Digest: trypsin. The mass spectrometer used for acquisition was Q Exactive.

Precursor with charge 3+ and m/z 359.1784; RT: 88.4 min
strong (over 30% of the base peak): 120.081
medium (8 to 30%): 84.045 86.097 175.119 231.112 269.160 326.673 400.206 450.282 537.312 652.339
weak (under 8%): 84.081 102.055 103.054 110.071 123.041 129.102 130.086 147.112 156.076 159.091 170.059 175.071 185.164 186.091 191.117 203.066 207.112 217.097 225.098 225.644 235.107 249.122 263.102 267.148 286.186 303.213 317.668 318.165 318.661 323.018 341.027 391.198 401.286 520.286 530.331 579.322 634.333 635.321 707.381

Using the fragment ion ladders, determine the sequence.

For precursor m/z 359.1784 and charge 3+: neutral mass 1074.513 Da.

We read the y series from the C-terminus, starting from water plus a proton (19.018):
y1 175.119: +156.101 = R
y2 303.213: +128.094 = K
y3 450.282: +147.069 = F
y4 537.312: +87.030 = S
y5 652.339: +115.027 = D
Going from the last y ion to the whole peptide (MH+): 423.18 = an unassigned stretch

From these steps alone: {423.18}DSFKR.

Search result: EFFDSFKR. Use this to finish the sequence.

EFF weighs 423.179, for the gap of 423.18.
Whole peptide: calculated 1074.513 Da, measured 1074.513.

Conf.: 99%
Peak labels:
- imm(E-18), 84.045
- imm(K-17), 84.081
- a1, 102.055
- imm(F), 120.081
- internal DS-28, 175.071
- y1, 175.119
- internal DS, 203.066
- internal SF-28, 207.112
- internal SF-18, 217.097
- y3^2+, 225.644
- internal SF, 235.107
- a2, 249.122
- internal FD, 263.102
- y4^2+, 269.160
- y2-17, 286.186
- y2, 303.213
- y5-18^2+, 317.668
- y5^2+, 326.673
- y6-18^2+, 391.198
- y6^2+, 400.206
- y3, 450.282
- y4-17, 520.286
- y4, 537.312
- y5-18, 634.333
- y5, 652.339